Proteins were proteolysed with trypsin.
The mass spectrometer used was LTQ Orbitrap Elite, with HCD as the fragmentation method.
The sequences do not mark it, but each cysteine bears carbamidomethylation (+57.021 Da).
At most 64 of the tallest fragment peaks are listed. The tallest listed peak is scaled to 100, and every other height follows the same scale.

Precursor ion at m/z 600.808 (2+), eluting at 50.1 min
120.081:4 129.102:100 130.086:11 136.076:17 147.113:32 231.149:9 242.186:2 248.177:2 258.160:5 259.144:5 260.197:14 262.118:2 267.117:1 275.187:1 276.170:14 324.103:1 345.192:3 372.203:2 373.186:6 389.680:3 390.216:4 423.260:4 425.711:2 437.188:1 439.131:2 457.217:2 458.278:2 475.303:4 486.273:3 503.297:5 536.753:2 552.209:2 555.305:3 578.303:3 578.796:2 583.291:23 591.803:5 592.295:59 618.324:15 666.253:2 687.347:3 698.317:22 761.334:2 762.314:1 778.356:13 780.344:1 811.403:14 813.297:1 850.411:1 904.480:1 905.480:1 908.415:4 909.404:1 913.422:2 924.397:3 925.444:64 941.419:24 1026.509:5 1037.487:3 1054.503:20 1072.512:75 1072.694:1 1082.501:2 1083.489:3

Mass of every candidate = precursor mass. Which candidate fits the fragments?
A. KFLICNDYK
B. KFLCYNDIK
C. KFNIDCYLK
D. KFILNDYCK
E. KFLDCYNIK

Chosen: C (KFNIDCYLK).

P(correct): 0.99
Peak identities: [(129.102, "y1-H2O"), (1072.512, "y8"), (925.444, "y7"), (592.295, "parent-NH3++"), (147.113, "y1"), (941.419, "b7"), (583.291, "y4"), (698.317, "y5"), (1054.503, "b8"), (136.076, "Y immonium"), (618.324, "b5"), (811.403, "y6"), (260.197, "y2"), (276.170, "b2"), (778.356, "b6"), (130.086, "y1-NH3"), (373.186, "b3-NH3"), (591.803, "parent-H2O++"), (258.160, "b2-H2O"), (503.297, "b4"), (259.144, "b2-NH3"), (1026.509, "a8"), (390.216, "b3"), (475.303, "a4"), (423.260, "y3"), (908.415, "y7-NH3"), (120.081, "F immonium"), (486.273, "b4-NH3"), (389.680, "b6++"), (924.397, "b7-NH3"), (913.422, "a7"), (262.118, "internal FN"), (242.186, "y2-H2O"), (552.209, "internal IDCY"), (248.177, "a2"), (372.203, "b3-H2O"), (439.131, "internal DCY"), (761.334, "b6-NH3"), (324.103, "internal CY"), (437.188, "internal CYL")]